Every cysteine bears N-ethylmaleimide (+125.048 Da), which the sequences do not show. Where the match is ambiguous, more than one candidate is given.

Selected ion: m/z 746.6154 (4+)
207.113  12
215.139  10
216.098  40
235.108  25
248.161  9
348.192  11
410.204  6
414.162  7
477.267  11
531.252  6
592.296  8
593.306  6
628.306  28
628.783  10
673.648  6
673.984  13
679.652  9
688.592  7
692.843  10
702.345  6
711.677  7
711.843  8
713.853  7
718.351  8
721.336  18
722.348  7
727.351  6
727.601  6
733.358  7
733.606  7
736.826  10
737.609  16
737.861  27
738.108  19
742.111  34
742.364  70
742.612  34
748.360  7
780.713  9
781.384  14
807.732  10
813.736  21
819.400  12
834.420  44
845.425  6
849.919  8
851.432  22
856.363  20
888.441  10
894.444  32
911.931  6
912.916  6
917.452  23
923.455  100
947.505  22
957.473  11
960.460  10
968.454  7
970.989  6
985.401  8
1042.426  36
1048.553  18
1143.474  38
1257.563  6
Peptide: NTSEIVDHFKNHSSTTHTILEDSAATK, 99%
Chemical formula: C126H199N37O47 | Calculated mass: 2982.4319 Da | Precursor mass error: +0.2 ppm | Backbone bonds with an ion: 17 of 26 | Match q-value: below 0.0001 | Neutral mass: 2982.432 Da | Order not shown by the fragments: N1-T2, H8-F9, K10-N11, S13-T16, S23-A25, T26-K27
Assignments: [(248.161, "y2"), (477.267, "y5"), (592.296, "y6"), (721.336, "y7"), (834.420, "y8"), (947.505, "y9"), (1048.553, "y10"), (593.306, "y11^2"), (781.384, "y15^2"), (849.919, "y16^2"), (970.989, "y18^2"), (742.364, "y20^3"), (780.713, "y21^3"), (813.736, "y22^3"), (851.432, "y23^3"), (894.444, "y24^3"), (923.455, "y25^3"), (692.843, "y25^4"), (216.098, "b2"), (711.843, "b12^2"), (968.454, "b17^2"), (679.652, "b18^3"), (414.162, "b4-H2O"), (742.111, "p-H2O^4"), (215.139, "int TI")]

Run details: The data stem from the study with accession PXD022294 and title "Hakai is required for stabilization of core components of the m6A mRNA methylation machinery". Sample: Drosophila melanogaster. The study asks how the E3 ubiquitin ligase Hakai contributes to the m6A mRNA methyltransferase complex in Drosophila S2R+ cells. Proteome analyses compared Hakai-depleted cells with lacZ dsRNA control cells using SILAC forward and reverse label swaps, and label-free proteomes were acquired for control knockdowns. The sample: strain: S2R+; material: cells; genotype: control knockdown (lacZ dsRNA). Enzyme: trypsin. Instrument = Q Exactive Plus; fragmentation = HCD.